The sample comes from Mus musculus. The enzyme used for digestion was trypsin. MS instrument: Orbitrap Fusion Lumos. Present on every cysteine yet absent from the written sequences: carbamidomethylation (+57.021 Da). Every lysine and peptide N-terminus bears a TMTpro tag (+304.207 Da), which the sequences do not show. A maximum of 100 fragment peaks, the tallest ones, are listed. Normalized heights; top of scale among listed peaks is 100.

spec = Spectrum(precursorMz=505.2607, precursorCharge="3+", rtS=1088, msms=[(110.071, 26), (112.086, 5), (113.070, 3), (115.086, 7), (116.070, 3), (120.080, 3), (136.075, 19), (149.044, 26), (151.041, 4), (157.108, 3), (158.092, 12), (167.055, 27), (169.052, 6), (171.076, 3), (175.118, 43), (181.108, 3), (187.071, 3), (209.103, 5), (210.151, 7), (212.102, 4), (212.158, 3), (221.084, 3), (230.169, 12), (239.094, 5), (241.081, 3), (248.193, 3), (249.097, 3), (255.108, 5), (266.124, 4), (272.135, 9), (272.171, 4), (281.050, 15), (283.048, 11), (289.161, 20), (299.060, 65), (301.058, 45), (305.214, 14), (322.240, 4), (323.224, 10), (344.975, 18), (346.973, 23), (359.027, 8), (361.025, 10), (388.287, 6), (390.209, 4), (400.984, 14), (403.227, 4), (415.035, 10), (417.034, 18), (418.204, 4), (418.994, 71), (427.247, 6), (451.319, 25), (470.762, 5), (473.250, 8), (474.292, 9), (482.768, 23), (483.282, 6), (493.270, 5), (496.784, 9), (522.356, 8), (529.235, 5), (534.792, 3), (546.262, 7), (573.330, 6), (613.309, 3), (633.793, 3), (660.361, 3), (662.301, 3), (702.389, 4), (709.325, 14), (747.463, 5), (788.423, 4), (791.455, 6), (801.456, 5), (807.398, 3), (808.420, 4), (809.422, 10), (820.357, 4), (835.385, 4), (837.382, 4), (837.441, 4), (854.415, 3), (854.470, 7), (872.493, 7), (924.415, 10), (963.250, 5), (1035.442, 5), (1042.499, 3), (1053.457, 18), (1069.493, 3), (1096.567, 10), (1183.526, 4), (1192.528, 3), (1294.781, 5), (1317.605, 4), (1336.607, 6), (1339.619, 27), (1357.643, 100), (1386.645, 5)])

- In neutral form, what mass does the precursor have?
  1512.760 Da, from (m/z − 1.00728) × 3.

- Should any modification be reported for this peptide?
  No reportable modification.

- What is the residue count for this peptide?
  Residues: 9.

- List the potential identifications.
  * RESQYQENR | 99%

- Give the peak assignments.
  [(112.086, "immonium R-NH3"), (136.075, "immonium Y"), (157.108, "y(1)-H2O"), (158.092, "y(1)-NH3"), (175.118, "y(1)"), (272.135, "y(2)-NH3"), (289.161, "y(2)"), (305.214, "whole tag"), (403.227, "b(4)^2+"), (418.204, "y(3)"), (529.235, "y(4)-NH3"), (546.262, "y(4)"), (573.330, "b(2)-NH3"), (613.309, "b(7)^2+"), (660.361, "b(3)-NH3"), (709.325, "y(5)"), (788.423, "b(4)-NH3"), (820.357, "y(6)-NH3"), (837.382, "y(6)"), (924.415, "y(7)"), (1035.442, "y(8)-H2O"), (1053.457, "y(8)"), (1096.567, "b(6)")]

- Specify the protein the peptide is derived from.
  DISP complex protein LRCH3 (Lrch3, Q8BVU0), residues 350 to 358.

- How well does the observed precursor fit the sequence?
  Calculation gives m/z 505.2608, hence an error of -0.2 ppm.